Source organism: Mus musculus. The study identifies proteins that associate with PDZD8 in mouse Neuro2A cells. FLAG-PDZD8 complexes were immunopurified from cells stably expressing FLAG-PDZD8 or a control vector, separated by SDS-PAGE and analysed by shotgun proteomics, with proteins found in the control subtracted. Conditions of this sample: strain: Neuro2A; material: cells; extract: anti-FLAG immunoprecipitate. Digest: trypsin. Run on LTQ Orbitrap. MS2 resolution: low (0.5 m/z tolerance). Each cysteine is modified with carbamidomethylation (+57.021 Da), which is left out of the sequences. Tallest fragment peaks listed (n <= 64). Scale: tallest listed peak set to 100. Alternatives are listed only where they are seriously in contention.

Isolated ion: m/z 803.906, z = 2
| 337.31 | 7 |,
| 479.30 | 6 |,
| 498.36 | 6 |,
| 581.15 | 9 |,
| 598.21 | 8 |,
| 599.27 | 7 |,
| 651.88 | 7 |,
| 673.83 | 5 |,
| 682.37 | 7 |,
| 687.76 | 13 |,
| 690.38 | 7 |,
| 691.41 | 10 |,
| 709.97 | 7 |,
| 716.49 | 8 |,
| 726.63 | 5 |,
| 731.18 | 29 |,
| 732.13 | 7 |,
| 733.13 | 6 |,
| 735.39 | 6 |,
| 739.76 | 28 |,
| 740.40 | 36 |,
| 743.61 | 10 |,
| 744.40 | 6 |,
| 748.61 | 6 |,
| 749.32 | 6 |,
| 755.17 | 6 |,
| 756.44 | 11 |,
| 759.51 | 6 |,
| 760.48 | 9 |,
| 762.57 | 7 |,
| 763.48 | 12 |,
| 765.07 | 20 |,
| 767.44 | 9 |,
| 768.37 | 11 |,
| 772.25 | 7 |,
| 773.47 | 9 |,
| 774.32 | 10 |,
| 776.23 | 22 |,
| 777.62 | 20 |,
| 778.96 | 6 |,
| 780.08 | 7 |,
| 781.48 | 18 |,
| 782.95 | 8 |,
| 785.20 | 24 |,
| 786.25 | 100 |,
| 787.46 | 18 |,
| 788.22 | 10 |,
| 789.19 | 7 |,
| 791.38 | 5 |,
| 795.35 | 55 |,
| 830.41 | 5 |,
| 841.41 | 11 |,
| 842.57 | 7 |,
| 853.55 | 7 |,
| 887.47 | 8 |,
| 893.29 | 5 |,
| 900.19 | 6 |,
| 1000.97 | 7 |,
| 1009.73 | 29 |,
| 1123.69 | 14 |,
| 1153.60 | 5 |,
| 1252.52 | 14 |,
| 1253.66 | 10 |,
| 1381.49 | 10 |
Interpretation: KPEENPASKFSSASK (99%)
Mods: none | Elemental formula: C69H111N19O25 | Share of listed intensity explained: 28% | Bonds covered: 8 of 14 | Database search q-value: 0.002 | Source protein: Eukaryotic translation initiation factor 4B (Eif4b, Q8BGD9) | Stretches of unproven order: P6-A7, K9-F10, S11-K15
Annotation:
* 479.30 = y5
* 841.41 = y8
* 1009.73 = y10
* 1123.69 = y11
* 1252.52 = y12
* 1381.49 = y13
* 691.41 = y13(2+)
* 739.76 = y14(2+)
* 598.21 = b5
* 853.55 = b8
* 337.31 = b3-H2O
* 581.15 = b5-NH3
* 749.32 = b7-NH3
* 795.35 = precursor-H2O(2+)
* 842.57 = y8 13C
* 1253.66 = y12 13C